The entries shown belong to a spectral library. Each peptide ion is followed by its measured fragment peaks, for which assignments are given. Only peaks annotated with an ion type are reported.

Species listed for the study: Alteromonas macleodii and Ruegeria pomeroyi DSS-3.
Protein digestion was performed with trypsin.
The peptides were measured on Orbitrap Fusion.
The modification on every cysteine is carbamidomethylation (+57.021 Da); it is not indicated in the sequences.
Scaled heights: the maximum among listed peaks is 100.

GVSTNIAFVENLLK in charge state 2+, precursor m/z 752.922
157.0971 <24> [b2+];
157.1329 <3> [IA-CO internal];
161.0918 <4> [ST-CO internal];
171.0762 <13> [ST-H2O internal];
185.1283 <4> [IA internal];
189.0867 <5> [ST internal];
191.1182 <3> [AF-CO internal];
200.1391 <14> [NI-CO internal];
216.0978 <16> [TN internal];
219.1129 <6> [AF internal];
219.1483 <4> [FV-CO internal];
226.0834 <3> [EN-H2O internal];
226.1182 <13> [b3-H2O+];
228.1340 <14> [NI internal];
229.1179 <5> [VE internal];
244.0924 <7> [EN internal];
244.1289 <11> [b3+];
247.1438 <3> [FV internal];
260.1966 <12> [y2+];
285.1190 <10> [STN-H2O internal];
299.1710 <8> [NIA internal];
303.1299 <18> [STN internal];
311.1721 <4> [TNI-H2O internal];
318.1810 <4> [AFV internal];
327.1661 <13> [b4-H2O+];
329.1815 <7> [TNI internal];
332.1968 <3> [IAF internal];
339.1657 <4> [ENL-H2O internal];
341.2182 <4> [NLL internal];
343.1610 <9> [VEN internal];
357.1764 <11> [ENL internal];
373.2803 <9> [y3+];
376.1862 <3> [FVE internal];
416.2145 <6> [STNI internal];
441.2050 <4> [b5-H2O+];
442.1900 <9> [b5-NH3+];
446.2390 <3> [NIAF internal];
447.2238 <3> [AFVE internal];
456.2448 <4> [VENL internal];
459.2153 <3> [b5+];
487.3234 <21> [y4+];
490.2260 <4> [FVEN internal];
554.2949 <3> [b6-H2O+];
555.2770 <9> [b6-NH3+];
572.3033 <8> [b6+];
616.3669 <24> [y5+];
643.3400 <3> [b7+];
715.4346 <26> [y6+];
862.5032 <50> [y7+];
916.5176 <4> [y8-NH3+];
933.5395 <100> [y8+];
1046.6243 <22> [y9+];
1160.6665 <18> [y10+];
1261.7142 <6> [y11+];
1348.7460 <9> [y12+]
Estimated confidence: 0.99

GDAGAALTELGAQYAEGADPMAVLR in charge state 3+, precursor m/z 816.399
171.1126 <12> [LG internal];
173.0914 <5> [AE-CO internal];
175.1191 <20> [y1+];
185.0920 <3> [DP-CO internal];
185.1285 <6> [AL internal];
187.0716 <2> [DA internal];
197.1281 <6> [LT-H2O internal];
200.1029 <8> [AQ internal];
201.0869 <9> [AE internal];
207.1130 <5> [YA-CO internal];
213.0872 <6> [DP internal];
215.1393 <5> [LT internal];
231.0973 <5> [TE internal];
235.1075 <6> [YA internal];
242.1498 <6> [LGA internal];
243.1337 <3> [EL internal];
244.0922 <12> [b3+];
257.1245 <7> [GAQ internal];
258.1089 <2> [AEG internal];
271.1409 <6> [AGAA internal];
283.1035 <3> [b4-H2O+];
288.2032 <10> [y2+];
300.1377 <2> [PMA internal];
313.1873 <3> [GAAL internal];
343.7036 <6> [y6++];
354.1398 <10> [b5-H2O+];
370.2091 <2> [LGAQ internal];
372.1516 <9> [b5+];
387.2719 <5> [y3+];
399.2081 <3> [PMAV internal];
401.2131 <12> [y7++];
425.1794 <6> [b6-H2O+];
443.1871 <10> [b6+];
458.3070 <6> [y4+];
538.2634 <3> [b7-H2O+];
556.2758 <8> [b7+];
589.3527 <3> [y5+];
669.3728 <3> [y6-NH3+];
686.4017 <100> [y6+];
768.3545 <3> [b9-H2O+];
801.4321 <18> [y7+];
872.4593 <9> [y8+];
881.4441 <2> [b10-H2O+];
899.4439 <3> [b10+];
929.4901 <35> [y9+];
1040.5216 <5> [y10-H2O+];
1041.5234 <6> [y10-NH3+];
1058.5306 <26> [y10+];
1129.5695 <17> [y11+];
1155.5701 <6> [b13+];
1292.6395 <12> [y12+];
1548.7374 <3> [y15+]
Estimated confidence: 0.99

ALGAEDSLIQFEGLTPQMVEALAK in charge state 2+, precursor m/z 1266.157
157.1331 <4> [a2+];
171.1130 <4> [LG internal];
185.1280 <6> [b2+];
201.0861 <5> [AE internal];
201.1227 <4> [y2-NH3+];
218.1492 <17> [y2+];
226.1178 <20> [PQ internal];
242.1496 <31> [b3+];
245.0765 <5> [ED internal];
258.1084 <5> [GAE internal];
285.1908 <6> [a4+];
313.1873 <17> [b4+];
331.2335 <14> [y3+];
357.1575 <23> [PQM internal];
371.1921 <14> [LGAE internal];
373.1337 <19> [GAED internal];
402.2697 <19> [y4+];
442.2273 <5> [b5+];
456.2265 <23> [PQMV internal];
513.3060 <6> [y5-H2O+];
531.3145 <31> [y5+];
557.2617 <15> [b6+];
585.2704 <16> [PQMVE internal];
626.2820 <20> [b7-H2O+];
630.3802 <7> [y6+];
644.2858 <22> [b7+];
656.3030 <27> [PQMVEA internal];
729.3747 <9> [a8+];
739.3583 <36> [b8-H2O+];
757.3650 <49> [b8+];
761.4229 <8> [y7+];
852.4438 <20> [b9-H2O+];
870.4487 <27> [b9+];
986.5294 <100> [y9+];
998.5225 <6> [b10+];
1087.5815 <53> [y10+];
1200.6543 <8> [y11+];
1257.6843 <54> [y12+];
1386.7113 <35> [y13+];
1533.7954 <50> [y14+];
1534.7864 <52> [y14+ isotope];
1644.8274 <41> [y15-NH3+];
1645.8207 <45> [y15-NH3+ isotope];
1661.8523 <28> [y15+];
1662.8571 <40> [y15+ isotope];
1774.9554 <34> [y16+]
Estimated confidence: 0.99

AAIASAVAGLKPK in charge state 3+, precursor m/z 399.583
212.1027 <51> [ASA-H2O internal];
226.1546 <16> [y2-H2O+];
228.1339 <9> [VAG internal];
230.1132 <22> [ASA internal];
240.1333 <5> [SAV-H2O internal];
242.1495 <8> [AVA internal];
244.1652 <54> [y2+];
254.1474 <9> [IAS-H2O internal];
256.1650 <16> [b3+];
258.1446 <16> [SAV internal];
272.1627 <7> [IAS internal];
299.1714 <4> [AVAG internal];
299.2075 <8> [a4+];
307.2050 <7> [y6++];
327.2033 <4> [b4+];
329.1814 <16> [ASAV internal];
341.2183 <7> [VAGL internal];
343.1962 <5> [AIAS internal];
356.7386 <10> [y7++];
370.2441 <10> [AGLK internal];
372.2608 <21> [y3+];
392.2583 <6> [y8++];
396.2220 <8> [b5-H2O+];
435.7734 <9> [y9++];
471.2965 <13> [y10++];
485.3405 <5> [y4+];
542.3665 <54> [y5+];
613.4026 <100> [y6+];
712.4703 <31> [y7+];
783.5085 <14> [y8+];
870.5394 <20> [y9+];
941.5790 <11> [y10+]
Estimated confidence: 0.98

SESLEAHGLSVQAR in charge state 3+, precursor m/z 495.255
158.0909 <5> [y1-NH3+];
173.0932 <3> [EA-CO internal];
173.1283 <38> [SL-CO internal];
175.1188 <17> [y1+];
181.1086 <6> [AH-CO internal];
183.1126 <3> [SL-H2O internal];
189.0867 <88> [a2+];
195.0877 <7> [HG internal];
199.0713 <6> [b2-H2O+];
201.0870 <3> [EA internal];
201.1231 <41> [SL internal];
209.1031 <12> [AH internal];
215.1394 <5> [LE-CO internal];
217.0816 <47> [b2+];
243.1333 <5> [LE internal];
246.1561 <5> [y2+];
266.1237 <5> [AHG internal];
286.1029 <6> [b3-H2O+];
304.1128 <5> [b3+];
312.1550 <11> [ESL-H2O internal];
320.1332 <4> [EAH-H2O internal];
330.1653 <22> [ESL internal];
338.1461 <5> [EAH internal];
357.1859 <4> [y3-NH3+];
374.2141 <11> [y3+];
386.2036 <9> [SVQA internal];
401.2034 <5> [SLEA internal];
425.2395 <4> [y8-H2O++];
434.2432 <47> [y8++];
469.7622 <14> [y9++];
473.2845 <8> [y4+];
525.2779 <12> [y10-H2O++];
534.2828 <11> [y10++];
560.3147 <33> [y5+];
590.8243 <8> [y11++];
634.3400 <32> [y12++];
673.3992 <18> [y6+];
689.8566 <4> [y13-H2O++];
690.3604 <5> [y13-H2O++ isotope];
713.3948 <5> [y7-NH3+];
730.4194 <100> [y7+];
867.4777 <30> [y8+];
938.5148 <16> [y9+];
1067.5581 <9> [y10+]
Estimated confidence: 0.99